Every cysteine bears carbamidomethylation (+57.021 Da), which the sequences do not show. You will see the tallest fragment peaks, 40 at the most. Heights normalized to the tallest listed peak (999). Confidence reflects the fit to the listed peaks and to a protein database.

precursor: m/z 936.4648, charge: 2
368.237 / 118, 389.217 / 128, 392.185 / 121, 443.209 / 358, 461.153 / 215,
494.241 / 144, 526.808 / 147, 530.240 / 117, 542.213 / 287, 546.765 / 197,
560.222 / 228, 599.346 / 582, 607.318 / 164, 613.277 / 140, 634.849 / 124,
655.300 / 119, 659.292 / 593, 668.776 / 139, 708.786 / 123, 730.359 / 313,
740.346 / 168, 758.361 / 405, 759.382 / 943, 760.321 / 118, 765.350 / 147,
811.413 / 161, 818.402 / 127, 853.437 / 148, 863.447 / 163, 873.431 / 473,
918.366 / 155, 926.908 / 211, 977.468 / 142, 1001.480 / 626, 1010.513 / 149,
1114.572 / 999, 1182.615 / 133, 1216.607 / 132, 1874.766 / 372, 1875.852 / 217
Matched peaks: [(389.217, "y3"), (530.240, "b5"), (599.346, "y5"), (607.318, "y10^2"), (659.292, "b6"), (730.359, "a7"), (740.346, "b7-18"), (758.361, "b7"), (759.382, "y6"), (853.437, "b8-18"), (873.431, "y7"), (1001.480, "y8"), (1114.572, "y9")]
Top candidate: SEVVDEVIQNCPIDVR 99%
Bond coverage: 8 of 15; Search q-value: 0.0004; Protein match: Actin-related protein 3 (Actr3, Q99JY9); Protein's organism: Mus musculus; Observed mass: 1870.915 Da; Specificity: one end was not made by the enzyme

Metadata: Organism of origin: Mus musculus. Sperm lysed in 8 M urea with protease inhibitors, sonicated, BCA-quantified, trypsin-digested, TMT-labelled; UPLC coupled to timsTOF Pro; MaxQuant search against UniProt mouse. The sample: material: sperm from caudal epididymis; time: 8 weeks old; multiplexed genotypes: Tmem232 knockout and wild type. Proteins were digested with trypsin. Note that the instrument was timsTOF Pro. Note that fragments of known charge are reported as if singly charged.